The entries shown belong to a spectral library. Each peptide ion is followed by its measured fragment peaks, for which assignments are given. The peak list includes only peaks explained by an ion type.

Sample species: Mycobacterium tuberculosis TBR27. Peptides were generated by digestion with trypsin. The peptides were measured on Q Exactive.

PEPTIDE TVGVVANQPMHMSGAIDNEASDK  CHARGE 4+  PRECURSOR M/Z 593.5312
129.102 31 [y1-18]
130.086 6 [y1-17]
143.118 9 [internal VA-28]
147.113 12 [y1]
157.097 8 [internal VG]
171.113 7 [internal VA]
173.128 100 [a2]
186.087 7 [internal AN]
201.123 38 [b2]
226.119 4 [internal QP]
230.077 6 [internal DN]
243.109 5 [internal NQ]
256.165 16 [internal VGV]
258.145 25 [b3]
262.138 11 [y2]
269.107 5 [internal MH]
329.219 13 [a4]
339.202 9 [b4-18]
349.171 25 [y3]
357.212 13 [b4]
366.159 8 [internal PMH]
420.208 33 [y4]
438.272 9 [b5-18]
456.284 5 [b5]
549.255 10 [y5]
663.294 21 [y6]
687.811 8 [y13^2]
761.292 14 [y7-17]
778.317 36 [y7]
801.845 6 [y15^2]
802.350 7 [y15^2+i]
891.401 5 [y8]
958.412 7 [y18^2]
1106.500 6 [y11]
1237.526 5 [y12]
Est. probability: 99%

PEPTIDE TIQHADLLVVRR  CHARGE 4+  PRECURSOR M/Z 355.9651
175.119 44 [y1]
181.108 5 [internal HA-28]
187.144 100 [a2]
197.128 5 [b2-18]
199.181 4 [internal LL-28]
209.103 10 [internal HA]
215.138 5 [b2]
227.175 3 [internal LL]
242.149 3 [internal IQ]
265.182 7 [y4^2]
300.156 7 [internal ADL]
321.724 10 [y5^2]
324.131 5 [internal HAD]
331.220 3 [y2]
360.221 28 [y9^3]
378.266 75 [y6^2]
413.264 13 [y3-17]
430.289 9 [y3]
435.780 27 [y7^2]
437.214 3 [internal HADL]
471.298 83 [y8^2]
512.330 22 [y4-17]
529.358 9 [y4]
531.311 4 [y9-17^2]
539.828 38 [y9^2]
595.346 8 [y10-17^2]
603.856 3 [y10^2]
625.413 10 [y5-17]
642.443 4 [y5]
755.529 5 [y6]
Est. probability: 99%

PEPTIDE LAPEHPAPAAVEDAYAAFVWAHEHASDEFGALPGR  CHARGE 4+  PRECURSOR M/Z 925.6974
120.081 14 [immonium F]
136.076 56 [immonium Y]
157.133 26 [a2]
185.128 19 [b2]
235.108 18 [internal AY]
240.134 18 [internal APA]
312.166 16 [y3-17]
316.113 15 [internal EDA]
329.193 75 [y3]
344.145 20 [internal VED]
364.161 23 [internal PEH]
442.276 17 [y4]
478.252 20 [b10^2]
532.252 18 [internal PEHPA]
548.283 26 [b5]
570.336 37 [y6]
583.273 16 [internal PAAVED]
628.804 19 [y12^2]
649.826 29 [b13^2]
650.320 35 [b13^2+i]
685.341 27 [b14^2]
716.367 15 [b7]
717.396 33 [y7]
761.853 18 [y14^2]
762.353 25 [y14^2+i]
797.372 17 [y15^2]
797.870 31 [y15^2+i]
846.448 35 [y8]
890.409 40 [y16^2]
890.914 52 [y16^2+i]
939.946 26 [y17^2]
955.497 61 [b10]
1013.484 35 [y18^2]
1013.984 49 [y18^2+i]
1048.510 32 [y10]
1049.003 50 [y19^2]
1049.501 100 [y19^2+i]
1054.562 29 [b11]
1084.521 67 [y20^2]
1119.534 27 [y11]
1120.542 29 [y11+i]
1166.047 29 [y21^2]
1256.597 50 [y12]
1385.632 29 [y13]
1522.707 24 [y14]
1593.730 16 [y15]
1594.742 18 [y15+i]
1779.817 15 [y16]
Est. probability: 99%

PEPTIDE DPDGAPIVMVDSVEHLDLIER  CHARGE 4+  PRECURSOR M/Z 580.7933
159.113 6 [internal SV-28]
175.119 48 [y1]
183.149 28 [internal PI-28]
187.107 7 [internal SV]
201.123 10 [internal VE-28]
203.121 74 [internal VM-28]
211.144 11 [internal PI]
213.087 8 [b2]
215.103 12 [internal VD]
229.118 23 [internal VE]
231.116 19 [internal VM]
249.098 10 [internal EH-18]
267.108 6 [internal EH]
270.107 18 [internal PDG]
284.124 29 [internal VDS-18]
302.134 9 [internal VDS]
304.161 6 [y2]
310.211 17 [internal PIV]
341.146 32 [internal PDGA]
346.143 8 [internal MVD]
385.135 10 [b4]
417.246 20 [y3]
428.177 20 [a5]
438.164 9 [b5-18]
448.253 27 [y7^2]
456.172 100 [b5]
503.765 6 [y8-18^2]
512.774 10 [y8^2]
530.327 44 [y4]
553.224 34 [b6]
605.826 29 [y10^2]
645.359 68 [y5]
654.340 10 [y11-18^2]
654.832 8 [y11-17^2]
663.336 76 [y11^2]
666.306 65 [b7]
712.874 60 [y12^2]
758.436 66 [y6]
765.376 51 [b8]
778.389 25 [y13^2]
778.892 32 [y13^2+i]
827.927 9 [y14^2]
895.491 58 [y7]
1006.524 18 [y8-18]
1024.536 65 [y8]
1325.660 8 [y11]
Est. probability: 95%

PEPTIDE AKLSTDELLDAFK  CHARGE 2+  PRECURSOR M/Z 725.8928
120.081 8 [immonium F]
129.102 100 [y1-18]
130.086 7 [y1-17]
147.113 11 [y1]
173.128 1 [internal LS-28]
183.113 6 [b2-17]
200.139 42 [b2]
201.124 2 [internal LS]
245.077 3 [internal DE]
294.182 13 [y2]
295.213 18 [b3-18]
300.155 2 [b6-17^2]
313.224 24 [b3]
342.203 1 [internal LLD]
346.125 3 [internal TDE]
358.161 4 [internal DEL]
365.218 19 [y3]
400.257 5 [b4]
433.157 3 [internal STDE]
459.208 2 [internal TDEL]
471.244 1 [internal DELL]
480.245 15 [y4]
593.328 12 [y5]
616.327 1 [b6]
690.377 6 [y12^2]
706.410 7 [y6]
817.442 3 [y7-18]
835.455 8 [y7]
858.461 3 [b8]
950.482 12 [y8]
1051.533 16 [y9]
1086.569 4 [b10]
1120.550 3 [y10-18]
1138.563 39 [y10]
1157.609 1 [b11]
1251.647 39 [y11]
Est. probability: 99%

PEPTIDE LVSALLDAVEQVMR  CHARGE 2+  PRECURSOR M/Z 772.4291
175.119 24 [y1]
185.165 56 [a2]
199.181 6 [internal LL-28]
213.160 35 [b2]
227.176 7 [internal LL]
254.149 6 [internal SAL-18]
272.160 43 [internal SAL]
282.181 24 [b3-18]
300.191 8 [b3]
306.159 9 [y2]
353.217 16 [b4-18]
371.228 9 [b4]
385.243 29 [internal SALL]
405.228 7 [y3]
533.288 23 [y4]
662.331 31 [y5]
761.396 45 [y6]
832.438 56 [y7]
947.464 100 [y8]
1060.545 77 [y9]
1244.679 8 [y11]
1245.664 10 [y11+i]
1331.698 44 [y12]
Est. probability: 99%